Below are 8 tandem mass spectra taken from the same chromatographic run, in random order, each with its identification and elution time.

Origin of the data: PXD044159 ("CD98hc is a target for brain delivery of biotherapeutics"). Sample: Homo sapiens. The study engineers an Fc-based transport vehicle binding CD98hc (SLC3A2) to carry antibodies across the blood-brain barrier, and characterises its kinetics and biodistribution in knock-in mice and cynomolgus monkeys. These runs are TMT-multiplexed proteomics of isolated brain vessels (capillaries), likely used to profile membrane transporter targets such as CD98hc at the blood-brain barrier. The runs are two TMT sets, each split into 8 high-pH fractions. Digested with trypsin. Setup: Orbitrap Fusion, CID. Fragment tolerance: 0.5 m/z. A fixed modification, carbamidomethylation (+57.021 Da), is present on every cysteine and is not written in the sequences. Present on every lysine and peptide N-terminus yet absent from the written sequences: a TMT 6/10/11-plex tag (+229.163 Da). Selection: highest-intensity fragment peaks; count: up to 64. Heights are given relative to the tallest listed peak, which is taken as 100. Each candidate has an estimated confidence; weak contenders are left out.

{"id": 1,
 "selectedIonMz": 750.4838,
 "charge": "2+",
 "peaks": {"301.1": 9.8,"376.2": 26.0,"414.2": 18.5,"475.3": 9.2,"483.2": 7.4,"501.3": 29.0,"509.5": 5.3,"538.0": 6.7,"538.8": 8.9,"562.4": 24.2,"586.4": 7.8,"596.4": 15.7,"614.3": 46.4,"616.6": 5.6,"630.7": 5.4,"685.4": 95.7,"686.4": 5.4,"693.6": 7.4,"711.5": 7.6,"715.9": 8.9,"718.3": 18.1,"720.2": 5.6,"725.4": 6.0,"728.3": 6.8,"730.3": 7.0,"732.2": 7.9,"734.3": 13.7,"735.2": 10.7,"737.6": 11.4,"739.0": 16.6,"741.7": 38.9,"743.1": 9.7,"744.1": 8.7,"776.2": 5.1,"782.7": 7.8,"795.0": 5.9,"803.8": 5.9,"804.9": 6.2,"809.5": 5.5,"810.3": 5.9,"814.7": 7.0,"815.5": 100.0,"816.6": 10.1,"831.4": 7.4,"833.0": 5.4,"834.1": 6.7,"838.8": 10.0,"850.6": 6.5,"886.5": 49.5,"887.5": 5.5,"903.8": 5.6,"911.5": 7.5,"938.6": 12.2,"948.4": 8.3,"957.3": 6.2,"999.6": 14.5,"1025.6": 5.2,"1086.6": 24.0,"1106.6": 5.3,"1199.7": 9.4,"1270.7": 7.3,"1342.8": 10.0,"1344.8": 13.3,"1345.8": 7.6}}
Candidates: {"ALSIAPGVSVK": 0.99}
Marked peaks: y1 (376.2), y2 (475.3), y3 (562.4), y5 (718.3), y6 (815.5), y7 (886.5), y8 (999.6), y9 (1086.6), y10 (1199.7), b1 (301.1), b2 (414.2), b3 (501.3), b4 (614.3), b5 (685.4), b8 (938.6), b9 (1025.6), b3-H2O (483.2), b4-H2O (596.4), b10-H2O (1106.6), a4 (586.4), precursor-H2O²⁺ (741.7), b5 isotope (686.4), y6 isotope (816.6), y7 isotope (887.5)
RT: 111.5 min

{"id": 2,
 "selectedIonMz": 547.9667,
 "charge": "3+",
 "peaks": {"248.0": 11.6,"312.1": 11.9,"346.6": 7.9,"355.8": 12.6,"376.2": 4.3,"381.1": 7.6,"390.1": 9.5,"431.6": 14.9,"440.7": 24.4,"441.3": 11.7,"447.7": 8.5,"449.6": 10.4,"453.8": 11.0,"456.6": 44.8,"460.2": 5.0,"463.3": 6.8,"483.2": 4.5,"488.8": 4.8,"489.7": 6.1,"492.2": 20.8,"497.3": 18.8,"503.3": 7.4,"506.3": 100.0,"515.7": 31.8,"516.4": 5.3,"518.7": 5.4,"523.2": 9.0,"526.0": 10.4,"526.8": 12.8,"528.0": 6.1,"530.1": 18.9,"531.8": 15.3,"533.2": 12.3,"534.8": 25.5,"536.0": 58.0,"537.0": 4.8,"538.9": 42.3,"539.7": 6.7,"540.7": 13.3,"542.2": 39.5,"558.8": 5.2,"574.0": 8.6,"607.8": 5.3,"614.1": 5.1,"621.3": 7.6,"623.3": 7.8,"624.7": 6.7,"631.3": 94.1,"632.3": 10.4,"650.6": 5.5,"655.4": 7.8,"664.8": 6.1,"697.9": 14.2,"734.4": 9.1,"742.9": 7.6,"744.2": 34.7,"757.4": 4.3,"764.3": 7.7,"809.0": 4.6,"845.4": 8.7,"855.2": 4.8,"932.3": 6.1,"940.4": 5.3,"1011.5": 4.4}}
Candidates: {"HQQSSTLGNSVVR": 0.99}
Marked peaks: y4 (460.2), y6 (631.3), y7 (744.2), y8 (845.4), b2²⁺ (248.0), b3 (623.3), b3²⁺ (312.1), b4²⁺ (355.8), b6²⁺ (449.6), b7 (1011.5), b7²⁺ (506.3), b8²⁺ (534.8), b12²⁺ (734.4), b7-H2O²⁺ (497.3), b8-H2O²⁺ (526.0), precursor-H2O³⁺ (542.2), y6 isotope (632.3)
RT: 22.6 min

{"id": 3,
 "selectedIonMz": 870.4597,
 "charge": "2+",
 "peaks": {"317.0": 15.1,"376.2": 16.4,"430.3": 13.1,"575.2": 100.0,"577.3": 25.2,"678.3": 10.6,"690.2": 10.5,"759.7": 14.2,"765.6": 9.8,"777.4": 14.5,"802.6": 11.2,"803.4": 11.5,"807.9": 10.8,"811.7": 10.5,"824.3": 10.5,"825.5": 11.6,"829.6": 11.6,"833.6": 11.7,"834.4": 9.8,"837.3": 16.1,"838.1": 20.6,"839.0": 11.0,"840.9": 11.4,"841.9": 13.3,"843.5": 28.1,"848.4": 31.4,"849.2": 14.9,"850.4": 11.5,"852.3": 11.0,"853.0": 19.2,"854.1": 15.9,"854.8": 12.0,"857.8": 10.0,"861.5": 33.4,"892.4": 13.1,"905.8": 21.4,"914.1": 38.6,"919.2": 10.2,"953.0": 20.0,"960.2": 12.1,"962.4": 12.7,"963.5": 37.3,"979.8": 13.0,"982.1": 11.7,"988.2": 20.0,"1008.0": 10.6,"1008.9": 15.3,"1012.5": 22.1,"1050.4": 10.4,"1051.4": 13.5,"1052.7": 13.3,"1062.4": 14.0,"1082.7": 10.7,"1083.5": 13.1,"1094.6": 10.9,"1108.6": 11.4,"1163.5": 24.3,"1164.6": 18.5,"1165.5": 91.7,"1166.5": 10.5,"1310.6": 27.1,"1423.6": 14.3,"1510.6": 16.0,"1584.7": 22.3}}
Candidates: {"SIFTVCLDATMPR": 0.90}
Marked peaks: y5 (575.2), y6 (690.2), y7 (803.4), y8 (963.5), y9 (1062.4), y10 (1163.5), y11 (1310.6), y12 (1423.6), b1 (317.0), b2 (430.3), b3 (577.3), b4 (678.3), b5 (777.4), b8 (1165.5), precursor-H2O²⁺ (861.5), y10 isotope (1164.6), b8 isotope (1166.5)
RT: 148.2 min

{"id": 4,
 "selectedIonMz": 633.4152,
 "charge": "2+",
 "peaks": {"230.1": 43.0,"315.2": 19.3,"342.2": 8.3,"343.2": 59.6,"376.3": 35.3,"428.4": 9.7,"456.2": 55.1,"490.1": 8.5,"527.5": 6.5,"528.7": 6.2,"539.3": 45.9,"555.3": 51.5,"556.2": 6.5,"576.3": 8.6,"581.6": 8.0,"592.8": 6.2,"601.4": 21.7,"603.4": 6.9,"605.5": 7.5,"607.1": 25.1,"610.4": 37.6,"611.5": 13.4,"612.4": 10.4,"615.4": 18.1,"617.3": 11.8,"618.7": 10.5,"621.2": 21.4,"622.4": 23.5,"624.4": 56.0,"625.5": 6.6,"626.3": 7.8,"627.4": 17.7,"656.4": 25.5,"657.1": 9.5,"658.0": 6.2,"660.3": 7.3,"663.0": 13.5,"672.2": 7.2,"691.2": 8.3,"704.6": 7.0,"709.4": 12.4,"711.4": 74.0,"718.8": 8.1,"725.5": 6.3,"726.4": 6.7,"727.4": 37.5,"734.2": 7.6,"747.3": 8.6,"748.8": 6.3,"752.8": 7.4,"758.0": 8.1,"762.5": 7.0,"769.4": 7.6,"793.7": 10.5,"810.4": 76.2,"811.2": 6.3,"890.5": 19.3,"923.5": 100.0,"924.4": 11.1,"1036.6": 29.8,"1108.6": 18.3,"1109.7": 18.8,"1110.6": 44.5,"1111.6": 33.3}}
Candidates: {"IIVTAYK": 0.99}
Marked peaks: y1 (376.3), y2 (539.3), y3 (610.4), y4 (711.4), y5 (810.4), y6 (923.5), b1 (343.2), b2 (456.2), b3 (555.3), b4 (656.4), b5 (727.4), b6 (890.5), b5-H2O (709.4), a1 (315.2), a2 (428.4), precursor-H2O²⁺ (624.4), b3 isotope (556.2), y3 isotope (611.5), y6 isotope (924.4)
RT: 99.9 min

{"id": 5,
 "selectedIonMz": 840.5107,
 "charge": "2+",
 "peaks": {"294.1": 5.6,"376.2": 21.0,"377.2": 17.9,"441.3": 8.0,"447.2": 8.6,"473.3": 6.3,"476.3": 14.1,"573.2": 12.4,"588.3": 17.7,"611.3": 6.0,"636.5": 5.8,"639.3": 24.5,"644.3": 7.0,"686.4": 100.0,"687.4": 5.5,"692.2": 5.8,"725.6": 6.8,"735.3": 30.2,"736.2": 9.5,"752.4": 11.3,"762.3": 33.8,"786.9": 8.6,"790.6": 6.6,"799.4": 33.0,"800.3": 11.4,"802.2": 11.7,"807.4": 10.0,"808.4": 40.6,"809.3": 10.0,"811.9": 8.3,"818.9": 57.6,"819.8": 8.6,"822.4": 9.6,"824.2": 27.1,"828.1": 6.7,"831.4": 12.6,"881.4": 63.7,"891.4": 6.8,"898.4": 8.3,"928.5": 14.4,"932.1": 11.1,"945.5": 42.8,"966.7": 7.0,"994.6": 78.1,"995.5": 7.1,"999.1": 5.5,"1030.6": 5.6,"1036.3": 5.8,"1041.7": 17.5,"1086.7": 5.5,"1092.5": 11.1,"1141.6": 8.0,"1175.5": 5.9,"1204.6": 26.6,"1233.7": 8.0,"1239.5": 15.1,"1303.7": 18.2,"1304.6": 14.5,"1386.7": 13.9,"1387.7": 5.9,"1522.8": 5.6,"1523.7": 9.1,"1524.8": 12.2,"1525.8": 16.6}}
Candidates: {"FVYLELPAAAK": 0.99}
Marked peaks: y1 (376.2), y2 (447.2), y5 (686.4), y6 (799.4), y7 (928.5), y8 (1041.7), y9 (1204.6), y10 (1303.7), b1 (377.2), b2 (476.3), b3 (639.3), b4 (752.4), b5 (881.4), b6 (994.6), b9 (1233.7), a3 (611.3), precursor-H2O²⁺ (831.4), y5 isotope (687.4), y6 isotope (800.3), b6 isotope (995.5)
RT: 160.7 min

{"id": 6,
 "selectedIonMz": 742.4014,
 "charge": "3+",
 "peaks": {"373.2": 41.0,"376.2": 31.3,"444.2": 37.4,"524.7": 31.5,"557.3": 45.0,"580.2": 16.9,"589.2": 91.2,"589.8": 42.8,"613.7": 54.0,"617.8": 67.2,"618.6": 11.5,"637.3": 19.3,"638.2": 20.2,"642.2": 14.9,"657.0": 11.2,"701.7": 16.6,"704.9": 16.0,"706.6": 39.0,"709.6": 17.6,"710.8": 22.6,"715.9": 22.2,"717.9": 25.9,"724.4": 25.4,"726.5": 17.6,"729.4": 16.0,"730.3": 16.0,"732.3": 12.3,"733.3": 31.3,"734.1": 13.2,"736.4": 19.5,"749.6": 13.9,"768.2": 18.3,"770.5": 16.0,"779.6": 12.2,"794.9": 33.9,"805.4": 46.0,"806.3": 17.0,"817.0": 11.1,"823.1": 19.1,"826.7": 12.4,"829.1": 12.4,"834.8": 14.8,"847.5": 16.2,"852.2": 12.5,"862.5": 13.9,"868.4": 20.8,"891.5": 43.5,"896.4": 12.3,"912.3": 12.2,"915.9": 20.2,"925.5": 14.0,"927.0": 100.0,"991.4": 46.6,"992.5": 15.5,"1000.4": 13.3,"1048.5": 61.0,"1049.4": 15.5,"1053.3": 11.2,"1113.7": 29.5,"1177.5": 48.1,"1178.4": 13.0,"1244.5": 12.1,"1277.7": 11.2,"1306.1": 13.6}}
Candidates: {"AASFQAWGPPSPELLAPTR": 0.99}
Marked peaks: y3 (373.2), y4 (444.2), y5 (557.3), y8 (896.4), y11 (1177.5), y11²⁺ (589.2), y12²⁺ (617.8), y13²⁺ (710.8), b6 (805.4), b7 (991.4), b8 (1048.5), b14²⁺ (834.8), b15²⁺ (891.5), b16²⁺ (927.0), b12-H2O²⁺ (704.9), precursor-H2O³⁺ (736.4), b6 isotope (806.3), b7 isotope (992.5), b8 isotope (1049.4), y11 isotope (1178.4)
RT: 150.7 min

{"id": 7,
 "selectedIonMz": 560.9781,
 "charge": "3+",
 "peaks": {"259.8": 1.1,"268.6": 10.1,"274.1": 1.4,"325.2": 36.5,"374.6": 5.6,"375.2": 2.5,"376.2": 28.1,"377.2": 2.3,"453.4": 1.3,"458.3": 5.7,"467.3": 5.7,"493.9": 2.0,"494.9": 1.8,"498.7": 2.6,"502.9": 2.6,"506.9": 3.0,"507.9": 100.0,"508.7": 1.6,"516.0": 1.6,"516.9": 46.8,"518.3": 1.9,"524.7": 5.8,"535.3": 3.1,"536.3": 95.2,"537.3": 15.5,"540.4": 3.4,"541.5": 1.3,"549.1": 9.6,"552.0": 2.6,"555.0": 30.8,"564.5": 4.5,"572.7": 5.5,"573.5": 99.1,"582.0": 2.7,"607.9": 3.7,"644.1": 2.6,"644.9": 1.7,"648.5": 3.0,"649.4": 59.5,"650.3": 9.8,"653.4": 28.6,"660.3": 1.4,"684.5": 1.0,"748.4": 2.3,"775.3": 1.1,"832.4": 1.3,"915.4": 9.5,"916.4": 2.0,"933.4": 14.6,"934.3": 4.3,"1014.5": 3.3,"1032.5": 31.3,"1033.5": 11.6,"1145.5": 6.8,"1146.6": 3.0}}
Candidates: {"WLMDGTVLCK": 0.99}
Marked peaks: y1 (376.2), y2 (536.3), y2²⁺ (268.6), y3 (649.4), y3²⁺ (325.2), y4 (748.4), y4²⁺ (374.6), b3 (660.3), b4 (775.3), b5 (832.4), b6 (933.4), b6²⁺ (467.3), b7 (1032.5), b7²⁺ (516.9), b8 (1145.5), b8²⁺ (573.5), b9²⁺ (653.4), b6-H2O (915.4), b6-H2O²⁺ (458.3), b7-H2O (1014.5), b7-H2O²⁺ (507.9), b8-H2O²⁺ (564.5), precursor-H2O³⁺ (555.0), y1 isotope (377.2), y2 isotope (537.3), y3 isotope (650.3), b6-H2O isotope (916.4), b6 isotope (934.3), b7 isotope (1033.5), b8 isotope (1146.6)
RT: 144.8 min

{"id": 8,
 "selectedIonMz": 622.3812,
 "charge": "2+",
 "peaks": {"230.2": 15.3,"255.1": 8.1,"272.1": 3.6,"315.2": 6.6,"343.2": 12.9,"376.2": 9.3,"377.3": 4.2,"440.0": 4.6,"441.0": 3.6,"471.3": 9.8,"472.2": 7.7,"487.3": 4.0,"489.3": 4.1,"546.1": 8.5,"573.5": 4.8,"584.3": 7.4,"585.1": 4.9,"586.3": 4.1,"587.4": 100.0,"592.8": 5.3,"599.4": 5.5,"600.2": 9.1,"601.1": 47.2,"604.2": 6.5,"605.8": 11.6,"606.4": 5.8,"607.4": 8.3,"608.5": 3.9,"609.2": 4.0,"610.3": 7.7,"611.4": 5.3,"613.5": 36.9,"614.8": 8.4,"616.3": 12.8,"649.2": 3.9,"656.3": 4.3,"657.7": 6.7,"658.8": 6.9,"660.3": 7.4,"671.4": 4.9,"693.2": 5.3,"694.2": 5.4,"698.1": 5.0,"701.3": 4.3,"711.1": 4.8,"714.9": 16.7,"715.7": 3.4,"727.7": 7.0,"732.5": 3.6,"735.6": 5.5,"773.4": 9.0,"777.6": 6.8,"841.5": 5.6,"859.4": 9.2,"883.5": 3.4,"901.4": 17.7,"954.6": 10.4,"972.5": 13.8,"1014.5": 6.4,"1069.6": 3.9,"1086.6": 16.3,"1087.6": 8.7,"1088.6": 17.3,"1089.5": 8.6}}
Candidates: {"LQISTSLPR": 0.99}
Marked peaks: y2 (272.1), y6 (660.3), y7 (773.4), y8 (901.4), b1 (343.2), b2 (471.3), b3 (584.3), b4 (671.4), b6 (859.4), b7 (972.5), b8 (1069.6), y2-NH3 (255.1), y8-H2O (883.5), b6-H2O (841.5), a1 (315.2), precursor-H2O²⁺ (613.5)
RT: 95.0 min